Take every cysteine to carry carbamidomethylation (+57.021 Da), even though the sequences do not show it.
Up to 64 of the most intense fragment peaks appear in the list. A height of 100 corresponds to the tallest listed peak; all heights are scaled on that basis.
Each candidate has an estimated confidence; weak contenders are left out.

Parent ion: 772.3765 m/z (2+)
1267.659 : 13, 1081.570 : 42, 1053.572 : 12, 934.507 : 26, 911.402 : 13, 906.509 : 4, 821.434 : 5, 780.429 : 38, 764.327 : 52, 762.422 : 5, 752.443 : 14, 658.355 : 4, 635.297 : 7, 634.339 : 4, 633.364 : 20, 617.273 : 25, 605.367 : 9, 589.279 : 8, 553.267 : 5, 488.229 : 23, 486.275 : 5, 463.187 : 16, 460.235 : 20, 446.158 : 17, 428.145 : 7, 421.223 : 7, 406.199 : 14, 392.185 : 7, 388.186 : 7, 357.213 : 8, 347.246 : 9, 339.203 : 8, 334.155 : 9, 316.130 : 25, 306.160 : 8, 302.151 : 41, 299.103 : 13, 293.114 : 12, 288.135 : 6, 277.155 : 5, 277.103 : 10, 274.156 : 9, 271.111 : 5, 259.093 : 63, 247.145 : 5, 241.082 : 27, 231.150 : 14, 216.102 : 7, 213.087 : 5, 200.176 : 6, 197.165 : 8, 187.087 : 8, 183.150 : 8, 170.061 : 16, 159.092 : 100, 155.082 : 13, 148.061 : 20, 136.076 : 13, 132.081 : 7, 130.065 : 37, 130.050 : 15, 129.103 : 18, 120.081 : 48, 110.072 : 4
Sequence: KVEYLFPGFWEE
How sure: 99%
Mods: none
Monoisotopic mass: 1542.7395 Da
Matched intensity: 71%
Cleavages seen: 7 of 11
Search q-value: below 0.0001
Interpreted peaks:
mz,ion
148.061,y1
277.103,y2
463.187,y3
764.327,y6
911.402,y7
357.213,b3
633.364,b5
780.429,b6
934.507,b8
1081.570,b9
1267.659,b10
634.339,b10++
130.050,y1-H2O
259.093,y2-H2O
339.203,b3-H2O
762.422,b6-H2O
200.176,a2
605.367,a5
906.509,a8
155.082,internal PG
277.155,internal YL
288.135,internal WE-CO
293.114,internal EY
302.151,internal FPG
306.160,internal FW-CO
316.130,internal WE
334.155,internal FW
388.186,internal EYL-H2O
392.185,internal VEY
406.199,internal EYL
488.229,internal PGFW
553.267,internal EYLF
617.273,internal PGFWE
120.081,F immonium
136.076,Y immonium
159.092,W immonium

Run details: The sample under study is from Fusarium graminearum. Conditions of this sample: extract: stress granule-enriched fraction. Digestion protease: trypsin. Acquisition was done on Q Exactive.